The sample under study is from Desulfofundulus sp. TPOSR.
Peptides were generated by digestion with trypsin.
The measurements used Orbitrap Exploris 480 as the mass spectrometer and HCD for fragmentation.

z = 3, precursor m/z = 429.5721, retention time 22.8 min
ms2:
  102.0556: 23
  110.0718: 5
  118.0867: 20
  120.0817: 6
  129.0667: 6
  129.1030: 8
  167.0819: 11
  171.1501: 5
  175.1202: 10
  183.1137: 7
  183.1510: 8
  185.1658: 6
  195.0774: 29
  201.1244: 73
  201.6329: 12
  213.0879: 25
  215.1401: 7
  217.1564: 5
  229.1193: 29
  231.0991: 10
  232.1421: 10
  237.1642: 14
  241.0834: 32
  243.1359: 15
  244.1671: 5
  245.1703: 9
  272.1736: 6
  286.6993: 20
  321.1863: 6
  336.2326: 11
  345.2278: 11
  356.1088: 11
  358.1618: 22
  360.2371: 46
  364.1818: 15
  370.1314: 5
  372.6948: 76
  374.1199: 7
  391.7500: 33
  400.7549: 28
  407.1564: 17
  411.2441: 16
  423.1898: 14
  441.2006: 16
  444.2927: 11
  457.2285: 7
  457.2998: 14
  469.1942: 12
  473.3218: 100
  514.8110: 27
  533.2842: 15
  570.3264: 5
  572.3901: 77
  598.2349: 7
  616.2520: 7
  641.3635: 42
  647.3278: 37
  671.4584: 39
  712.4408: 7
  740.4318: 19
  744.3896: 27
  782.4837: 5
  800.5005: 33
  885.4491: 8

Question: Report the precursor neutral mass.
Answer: Computed: 1285.694 Da. Method: (m/z − 1.00728) × 3.

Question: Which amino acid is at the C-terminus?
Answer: Lysine, K.

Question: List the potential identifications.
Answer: {"EEDIEVVIGRK": "99%"}

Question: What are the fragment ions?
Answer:
y3+: 360.24
y4+: 473.32
y4++: 237.16
y5+: 572.39
y5++: 286.70
y6+: 671.46
y6++: 336.23
y7+: 800.50
y7++: 400.75
y8++: 457.30
y9++: 514.81
b3+: 374.12
b5+: 616.25
y1-H2O+: 129.10
y7-H2O++: 391.75
y10-H2O++: 570.33
b2-H2O+: 241.08
b3-H2O+: 356.11
b4-H2O+: 469.19
b5-H2O+: 598.23
a1+: 102.06
a2+: 231.10
internal-DI-CO: 201.12
internal-IE-CO: 215.14
internal-DI: 229.12
internal-IE: 243.14
internal-EDI: 358.16
internal-DIEV: 457.23

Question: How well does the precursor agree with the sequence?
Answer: Computed m/z 429.5699, giving +5.2 ppm error.

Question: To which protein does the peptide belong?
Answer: D-3-phosphoglycerate dehydrogenase (SAMN02745219_03140, A0A1M6LFM6, Desulfofundulus thermosubterraneus), residues 21 to 31.

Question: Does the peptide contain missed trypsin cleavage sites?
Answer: The number of missed sites is 1: after R10.